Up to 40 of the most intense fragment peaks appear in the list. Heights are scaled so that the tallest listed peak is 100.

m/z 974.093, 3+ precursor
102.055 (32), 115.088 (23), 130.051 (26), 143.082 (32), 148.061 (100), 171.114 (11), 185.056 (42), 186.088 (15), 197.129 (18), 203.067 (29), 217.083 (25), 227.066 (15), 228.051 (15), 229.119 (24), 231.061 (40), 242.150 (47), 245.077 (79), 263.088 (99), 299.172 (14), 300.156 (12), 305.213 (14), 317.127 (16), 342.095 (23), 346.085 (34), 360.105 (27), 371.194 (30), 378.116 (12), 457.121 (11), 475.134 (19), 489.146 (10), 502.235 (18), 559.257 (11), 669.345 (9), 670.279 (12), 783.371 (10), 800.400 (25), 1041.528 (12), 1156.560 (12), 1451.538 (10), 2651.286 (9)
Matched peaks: {"immonium E": 102.055, "a2": 115.088, "y1-H2O": 130.051, "b2": 143.082, "y1": 148.061, "int AV": 171.114, "int DS-H2O": 185.056, "int AN": 186.088, "int DS": 203.067, "int VE": 229.119, "int DD": 231.061, "b3": 242.150, "y2-H2O": 245.077, "y2": 263.088, "int ANL": 299.172, "int AVE": 300.156, "int MAN": 317.127, "y3-H2O": 360.105, "b4": 371.194, "y3": 378.116, "y4-H2O": 475.134, "int EDED": 489.146, "b5": 502.235, "b8-NH3": 783.371, "b8": 800.400}
Sequence: AAVEMANLVAALDSLRGQEDEDEDDDE
Confidence: 0.90
Mods: none
Chemical formula: C117H186N32O53S
Cleavages seen: 8 of 26
From protein: 6,7-dimethyl-8-ribityllumazine synthase (ribH, Q0K7T9)
Residues: 140-166

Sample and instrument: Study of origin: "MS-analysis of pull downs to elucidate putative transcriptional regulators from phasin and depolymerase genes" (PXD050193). The sample was taken from Cupriavidus necator H16. The protease used was trypsin. The instrument was Q Exactive HF. Multiply charged fragments may be listed at their singly charged m/z, since the data were charge-deconvoluted.